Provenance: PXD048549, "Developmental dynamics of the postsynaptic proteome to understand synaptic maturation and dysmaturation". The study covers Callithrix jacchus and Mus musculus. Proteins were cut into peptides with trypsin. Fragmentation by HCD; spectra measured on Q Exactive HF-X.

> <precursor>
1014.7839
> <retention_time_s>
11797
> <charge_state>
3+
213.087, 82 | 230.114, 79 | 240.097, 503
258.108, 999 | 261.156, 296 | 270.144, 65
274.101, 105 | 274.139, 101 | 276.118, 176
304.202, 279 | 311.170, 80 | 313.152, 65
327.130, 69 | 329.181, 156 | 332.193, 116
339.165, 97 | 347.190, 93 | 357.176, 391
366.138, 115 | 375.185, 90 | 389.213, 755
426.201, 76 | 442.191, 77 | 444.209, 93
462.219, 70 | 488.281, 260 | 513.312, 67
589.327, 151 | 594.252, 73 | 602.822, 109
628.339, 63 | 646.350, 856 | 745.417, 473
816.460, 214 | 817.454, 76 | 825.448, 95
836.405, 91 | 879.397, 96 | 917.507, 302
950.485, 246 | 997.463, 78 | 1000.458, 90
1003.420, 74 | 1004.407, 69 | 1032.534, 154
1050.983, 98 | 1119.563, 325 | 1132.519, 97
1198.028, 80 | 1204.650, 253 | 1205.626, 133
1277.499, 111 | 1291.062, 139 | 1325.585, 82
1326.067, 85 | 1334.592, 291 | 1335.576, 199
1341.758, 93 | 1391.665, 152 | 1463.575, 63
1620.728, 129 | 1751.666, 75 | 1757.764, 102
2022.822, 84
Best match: STSVSGEMYTLEHNDGSQSDTAVGTVGAGGK
Est. probability: 0.90
Mods: none
Elemental formula: C123H196N36O52S
Precursor error: -7.3 ppm
Bond coverage: 21 of 30
From protein: Regulating synaptic membrane exocytosis 1 (RIMS1, F7HGZ2)
Protein positions: 1398-1428
Matched peaks:
m/z 258.108: b3-H2O
m/z 261.156: y3
m/z 274.101: internal SGE
m/z 274.139: internal SVS
m/z 276.118: b3
m/z 329.181: internal TAVG
m/z 332.193: y4
m/z 347.190: a4
m/z 357.176: b4-H2O
m/z 375.185: b4
m/z 389.213: y5
m/z 444.209: b5-H2O
m/z 462.219: b5
m/z 488.281: y6
m/z 589.327: y7
m/z 628.339: y8-H2O
m/z 646.350: y8
m/z 745.417: y9
m/z 816.460: y10
m/z 879.397: y19^2
m/z 917.507: y11
m/z 1000.458: y21^2
m/z 1032.534: y12
m/z 1050.983: y22^2
m/z 1119.563: y13
m/z 1132.519: y23^2
m/z 1198.028: y24^2
m/z 1291.062: y26^2
m/z 1325.585: y27-H2O^2
m/z 1326.067: y27-NH3^2
m/z 1334.592: y27^2
m/z 1391.665: y16
m/z 1620.728: y18